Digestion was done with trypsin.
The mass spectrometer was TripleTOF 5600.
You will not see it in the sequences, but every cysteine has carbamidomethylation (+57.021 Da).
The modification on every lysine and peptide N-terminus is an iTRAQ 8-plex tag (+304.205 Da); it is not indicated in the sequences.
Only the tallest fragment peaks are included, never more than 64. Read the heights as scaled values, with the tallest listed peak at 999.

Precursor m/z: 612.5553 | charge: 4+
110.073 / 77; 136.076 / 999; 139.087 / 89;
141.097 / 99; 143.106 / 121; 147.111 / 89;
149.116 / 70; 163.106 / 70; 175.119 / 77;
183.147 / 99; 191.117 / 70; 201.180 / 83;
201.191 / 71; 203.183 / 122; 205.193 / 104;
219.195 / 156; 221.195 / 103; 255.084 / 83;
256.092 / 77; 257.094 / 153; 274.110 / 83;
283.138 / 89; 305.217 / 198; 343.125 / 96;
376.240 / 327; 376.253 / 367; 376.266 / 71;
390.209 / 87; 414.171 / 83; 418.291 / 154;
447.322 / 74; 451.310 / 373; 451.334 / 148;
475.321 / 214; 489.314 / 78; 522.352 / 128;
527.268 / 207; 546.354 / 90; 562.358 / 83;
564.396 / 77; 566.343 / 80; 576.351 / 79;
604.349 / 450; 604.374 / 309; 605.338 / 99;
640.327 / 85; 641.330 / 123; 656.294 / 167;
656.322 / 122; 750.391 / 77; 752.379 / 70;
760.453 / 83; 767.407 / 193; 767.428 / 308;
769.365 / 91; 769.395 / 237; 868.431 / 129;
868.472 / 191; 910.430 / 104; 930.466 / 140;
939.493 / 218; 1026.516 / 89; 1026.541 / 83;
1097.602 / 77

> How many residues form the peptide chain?
Residue count: 19.

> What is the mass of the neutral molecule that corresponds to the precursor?
Taking the proton mass 1.00728 off the m/z and then multiplying by 4 gives 2446.192 Da.

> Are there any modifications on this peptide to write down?
No, nothing to report.

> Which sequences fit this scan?
AVEYYFASDASAVIEHTNR
Estimated confidence: 0.99
Also possible: -

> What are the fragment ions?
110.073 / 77 [imm H]; 136.076 / 999 [imm Y]; 139.087 / 89 [unassigned];
141.097 / 99 [unassigned]; 143.106 / 121 [unassigned]; 147.111 / 89 [unassigned];
149.116 / 70 [unassigned]; 163.106 / 70 [unassigned]; 175.119 / 77 [y1];
183.147 / 99 [unassigned]; 191.117 / 70 [unassigned]; 201.180 / 83 [unassigned];
201.191 / 71 [unassigned]; 203.183 / 122 [unassigned]; 205.193 / 104 [unassigned];
219.195 / 156 [unassigned]; 221.195 / 103 [unassigned]; 255.084 / 83 [unassigned];
256.092 / 77 [unassigned]; 257.094 / 153 [unassigned]; 274.110 / 83 [unassigned];
283.138 / 89 [unassigned]; 305.217 / 198 [unassigned]; 343.125 / 96 [unassigned];
376.240 / 327 [unassigned]; 376.253 / 367 [b1]; 376.266 / 71 [unassigned];
390.209 / 87 [y3]; 414.171 / 83 [unassigned]; 418.291 / 154 [unassigned];
447.322 / 74 [a2]; 451.310 / 373 [unassigned]; 451.334 / 148 [unassigned];
475.321 / 214 [b2]; 489.314 / 78 [unassigned]; 522.352 / 128 [unassigned];
527.268 / 207 [y4]; 546.354 / 90 [unassigned]; 562.358 / 83 [unassigned];
564.396 / 77 [unassigned]; 566.343 / 80 [unassigned]; 576.351 / 79 [unassigned];
604.349 / 450 [b3]; 604.374 / 309 [unassigned]; 605.338 / 99 [unassigned];
640.327 / 85 [unassigned]; 641.330 / 123 [unassigned]; 656.294 / 167 [unassigned];
656.322 / 122 [y5]; 750.391 / 77 [unassigned]; 752.379 / 70 [y6-NH3];
760.453 / 83 [unassigned]; 767.407 / 193 [unassigned]; 767.428 / 308 [b4];
769.365 / 91 [unassigned]; 769.395 / 237 [y6]; 868.431 / 129 [unassigned];
868.472 / 191 [y7]; 910.430 / 104 [unassigned]; 930.466 / 140 [unassigned];
939.493 / 218 [y8]; 1026.516 / 89 [unassigned]; 1026.541 / 83 [y9];
1097.602 / 77 [unassigned]